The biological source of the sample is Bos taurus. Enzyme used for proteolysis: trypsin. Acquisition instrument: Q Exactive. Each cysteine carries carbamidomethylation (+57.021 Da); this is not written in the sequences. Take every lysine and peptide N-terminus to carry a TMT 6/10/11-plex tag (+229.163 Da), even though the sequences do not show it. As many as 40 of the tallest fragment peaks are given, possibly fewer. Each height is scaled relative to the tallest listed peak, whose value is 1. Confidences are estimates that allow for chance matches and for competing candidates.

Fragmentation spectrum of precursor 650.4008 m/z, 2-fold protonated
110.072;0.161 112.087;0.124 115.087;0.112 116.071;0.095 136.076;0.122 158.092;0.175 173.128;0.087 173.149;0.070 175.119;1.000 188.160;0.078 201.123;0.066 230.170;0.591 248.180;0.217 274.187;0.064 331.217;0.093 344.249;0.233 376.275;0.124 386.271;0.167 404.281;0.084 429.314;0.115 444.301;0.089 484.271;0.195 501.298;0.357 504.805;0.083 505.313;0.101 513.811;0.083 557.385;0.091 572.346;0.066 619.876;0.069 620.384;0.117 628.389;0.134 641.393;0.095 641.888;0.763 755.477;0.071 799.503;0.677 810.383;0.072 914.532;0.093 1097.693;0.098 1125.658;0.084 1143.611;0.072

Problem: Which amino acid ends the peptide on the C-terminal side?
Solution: Arginine, R.

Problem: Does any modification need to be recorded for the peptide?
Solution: None to report.

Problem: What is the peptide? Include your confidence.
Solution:
- RDPLTITVR [high]

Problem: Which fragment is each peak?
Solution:
  175.119 y1
  274.187 y2
  799.503 y7
  914.532 y8
  386.271 b1
  501.298 b2
  513.811 b7++
  158.092 y1-NH3
  484.271 b2-NH3
  504.805 b7-H2O++
  641.393 precursor-H2O++
  641.888 precursor-NH3++
  173.128 internal-TV-CO
  201.123 internal-TV
  112.087 immonium R-NH3
  230.170 whole tag